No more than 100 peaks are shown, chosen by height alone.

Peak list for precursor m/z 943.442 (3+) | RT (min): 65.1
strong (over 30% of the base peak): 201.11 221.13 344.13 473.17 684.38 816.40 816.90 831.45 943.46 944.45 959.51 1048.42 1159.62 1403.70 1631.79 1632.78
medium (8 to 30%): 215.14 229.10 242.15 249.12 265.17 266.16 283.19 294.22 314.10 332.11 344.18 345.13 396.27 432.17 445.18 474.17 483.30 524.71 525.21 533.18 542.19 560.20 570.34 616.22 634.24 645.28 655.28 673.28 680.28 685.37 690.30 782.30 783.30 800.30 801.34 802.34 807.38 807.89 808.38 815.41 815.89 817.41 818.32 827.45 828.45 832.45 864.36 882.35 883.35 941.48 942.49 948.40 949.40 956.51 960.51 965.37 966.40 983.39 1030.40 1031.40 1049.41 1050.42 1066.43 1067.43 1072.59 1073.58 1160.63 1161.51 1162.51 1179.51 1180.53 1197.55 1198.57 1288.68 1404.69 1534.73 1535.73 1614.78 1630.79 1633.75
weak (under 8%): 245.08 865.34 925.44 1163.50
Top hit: TFTTNDSDTTIPMDESLQFNSSLQK[Label:13C(6)15N(2)]
Chance of being right: 0.99
Also possible: none in contention
Backbone bonds with an ion: 17 of 24 | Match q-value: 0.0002 | Organism: Homo sapiens | Precursor neutral mass: 2827.304 Da | Residues whose order the peaks leave open: T1-F2, T3-D6, S7-D8, T10-I11, Q24-K25
Fragment annotation:
- int. PM-CO, 201.11
- int. TI, 215.14
- a2, 221.13
- int. PM, 229.10
- int. LQ, 242.15
- int. DE, 245.08
- b2, 249.12
- y2-H2O, 265.17
- y2-NH3, 266.16
- y2, 283.19
- int. DES, 332.11
- int. PMD, 344.13
- int. PMD+i, 345.13
- y3, 396.27
- int. TTND, 432.17
- int. PMDE, 473.17
- int. PMDE+i, 474.17
- y4, 483.30
- y5, 570.34
- b6, 680.28
- y6, 684.38
- y14-NH3^2, 807.89
- y14-NH3^2+i, 808.38
- y14^2, 816.40
- y14^2+i, 816.90
- y7, 831.45
- y7+i, 832.45
- b8-NH3, 865.34
- b8, 882.35
- b8+i, 883.35
- y8, 959.51
- y8+i, 960.51
- b9, 983.39
- b10-H2O, 1066.43
- b10-H2O+i, 1067.43
- y9, 1072.59
- y10, 1159.62
- y10+i, 1160.63
- b11-H2O, 1179.51
- b11-H2O+i, 1180.53
- b11, 1197.55
- y11, 1288.68
- y12, 1403.70
- y12+i, 1404.69
- y13, 1534.73
- y13+i, 1535.73
- y14-NH3, 1614.78
- y14, 1631.79
- y14+i, 1632.78

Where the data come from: The sample was sourced from Homo sapiens. Experimental condition: strain: HAP1; material: cells; dose: 5 µM; time: 4 hours; extract: diGly (ubiquitin remnant) peptide enrichment. Digestion enzyme: trypsin. Instrument: Q Exactive Plus, HCD.